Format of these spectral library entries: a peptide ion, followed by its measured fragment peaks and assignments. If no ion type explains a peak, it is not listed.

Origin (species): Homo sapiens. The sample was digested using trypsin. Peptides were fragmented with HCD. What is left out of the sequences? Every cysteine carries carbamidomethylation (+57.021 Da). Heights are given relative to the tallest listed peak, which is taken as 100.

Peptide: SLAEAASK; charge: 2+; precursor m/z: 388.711
129.101 4 <y1-H2O+>;
130.085 2 <y1-NH3+>;
147.112 5 <y1+>;
157.133 4 <LA-CO internal>;
159.075 1 <AS internal>;
173.091 31 <AE-CO internal>;
173.128 100 <a2+>;
185.128 4 <LA internal>;
201.086 31 <AE internal>;
201.122 15 <b2+>;
216.134 5 <y2-H2O+>;
230.113 2 <AAS internal>;
234.144 20 <y2+>;
272.123 15 <AEA internal>;
272.159 1 <b3+>;
287.170 2 <y3-H2O+>;
305.181 9 <y3+>;
314.171 2 <LAE internal>;
343.161 4 <AEAA internal>;
358.208 2 <y4-H2O+>;
359.156 2 <EAAS internal>;
376.219 17 <y4+>;
487.251 3 <y5-H2O+>;
505.261 10 <y5+>;
558.289 4 <y6-H2O+>;
576.302 52 <y6+>;
689.382 2 <y7+>
Confidence: 99%

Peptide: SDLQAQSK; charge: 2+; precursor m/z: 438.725
129.101 31 <y1-H2O+>;
130.085 13 <y1-NH3+>;
147.112 27 <y1+>;
175.071 40 <a2+>;
203.065 48 <b2+>;
216.133 8 <y2-H2O+>;
234.144 49 <y2+>;
287.134 7 <AQS internal>;
298.141 6 <b3-H2O+>;
313.188 8 <LQA internal>;
316.151 9 <b3+>;
328.161 9 <QAQ internal>;
329.183 7 <y6-NH3++>;
337.694 8 <y6++>;
344.192 14 <y3-H2O+>;
345.177 19 <y3-NH3+>;
362.204 18 <y3+>;
429.717 6 <precursor-H2O++>;
433.240 100 <y4+>;
543.288 19 <y5-H2O+>;
544.274 59 <y5-NH3+>;
561.300 49 <y5+>;
657.353 6 <y6-NH3+>;
674.384 50 <y6+>;
789.404 12 <y7+>
Confidence: 99%

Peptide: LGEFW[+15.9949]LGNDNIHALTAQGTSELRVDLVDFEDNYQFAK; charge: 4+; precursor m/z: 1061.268
110.071 22 <imm H>;
120.081 49 <imm F>;
129.102 18 <y1-H2O+>;
130.087 8 <y1-NH3+>;
136.076 15 <imm Y>;
143.118 11 <a2+>;
147.113 17 <y1+>;
171.113 59 <b2+>;
187.072 14 <GE internal>;
218.150 18 <y2+>;
249.123 7 <EF-CO internal>;
272.162 11 <a3+>;
277.119 11 <EF internal>;
288.171 10 <W[+15.9949]L-CO internal>;
300.156 100 <b3+>;
316.167 12 <W[+15.9949]L internal>;
322.153 7 <FW[+15.9949]-CO internal>;
334.141 16 <GEF internal>;
350.148 35 <FW[+15.9949] internal>;
365.219 23 <y3+>;
419.229 22 <a4+>;
447.225 28 <b4+>;
461.182 14 <EFW[+15.9949]-H2O internal>;
463.234 10 <FW[+15.9949]L internal>;
479.193 9 <EFW[+15.9949] internal>;
493.278 14 <y4+>;
536.219 20 <GEFW[+15.9949] internal>;
621.303 16 <a5+>;
631.291 13 <b5-H2O+>;
649.299 41 <b5+>;
706.832 9 <b12++>;
742.349 9 <b13++>;
762.382 16 <b6+>;
770.386 27 <y6+>;
885.416 16 <y7+>;
986.493 18 <y16++>;
1014.466 9 <y8+>;
1141.908 8 <y30+++>;
1160.898 26 <y31+++>;
1161.226 62 <y31+++ 13C>;
1162.539 22 <b10+>;
1164.571 6 <y20-H2O++>;
1173.564 26 <y20++>;
1198.588 26 <y32+++>;
1198.926 72 <y32+++ 13C>;
1229.084 6 <y21-NH3++>;
1229.588 10 <y21-NH3++ 13C>;
1237.601 18 <y21++>;
1265.940 10 <y33+++>;
1273.125 26 <y22++>;
1371.658 7 <y24-NH3++>;
1377.662 12 <b25++>;
1380.194 20 <y24++>;
1380.686 46 <y24++ 13C>;
1415.707 36 <y25++>;
1484.237 26 <y26++>;
1488.706 12 <y12+>;
1541.273 6 <b28++>
Confidence: 90%